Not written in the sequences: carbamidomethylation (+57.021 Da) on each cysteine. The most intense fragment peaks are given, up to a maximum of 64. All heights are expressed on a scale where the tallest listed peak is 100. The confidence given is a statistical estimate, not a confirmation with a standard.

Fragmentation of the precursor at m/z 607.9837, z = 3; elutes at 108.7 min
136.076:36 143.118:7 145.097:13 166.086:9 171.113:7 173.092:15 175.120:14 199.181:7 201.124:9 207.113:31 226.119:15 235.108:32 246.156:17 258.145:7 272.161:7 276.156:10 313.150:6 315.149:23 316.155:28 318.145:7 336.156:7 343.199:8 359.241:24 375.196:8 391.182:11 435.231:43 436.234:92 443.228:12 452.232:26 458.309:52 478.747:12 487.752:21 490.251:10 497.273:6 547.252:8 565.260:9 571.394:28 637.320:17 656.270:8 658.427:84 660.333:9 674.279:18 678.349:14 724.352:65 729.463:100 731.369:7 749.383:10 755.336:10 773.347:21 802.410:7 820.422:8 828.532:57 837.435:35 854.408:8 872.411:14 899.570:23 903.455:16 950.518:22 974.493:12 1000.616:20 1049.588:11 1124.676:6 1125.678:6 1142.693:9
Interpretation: TADWEAVVLISFVDEK, probability 99%
Modifications: none
Formula: C84H128N18O27
Error: +5.3 ppm
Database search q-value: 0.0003
From protein: 5'-3' exoribonuclease 1 (XRN1, P22147)
Organism: Saccharomyces cerevisiae
Observed mass: 1820.929 Da
Residues the ladder does not order: T1-A2, D3-A6, E15-K16
Peak labels:
- 145.10: a2
- 173.09: b2
- 258.15: y2-H2O
- 276.16: y2
- 391.18: y3
- 490.25: y4
- 637.32: y5
- 656.27: b6-H2O
- 674.28: b6
- 724.35: y6
- 755.34: b7-H2O
- 773.35: b7
- 837.44: y7
- 854.41: b8-H2O
- 872.41: b8
- 950.52: y8
- 1049.59: y9

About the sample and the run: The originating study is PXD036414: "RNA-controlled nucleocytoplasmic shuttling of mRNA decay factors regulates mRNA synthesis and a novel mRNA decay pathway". Sampled organism(s): Saccharomyces cerevisiae. Experimental condition: treatment: anti-FLAG pull-down (bait Xrn1-FLAG); extract: SDS-PAGE in-gel tryptic digest. Protein cleavage by trypsin. The spectra come from Q Exactive, and fragmentation was by HCD.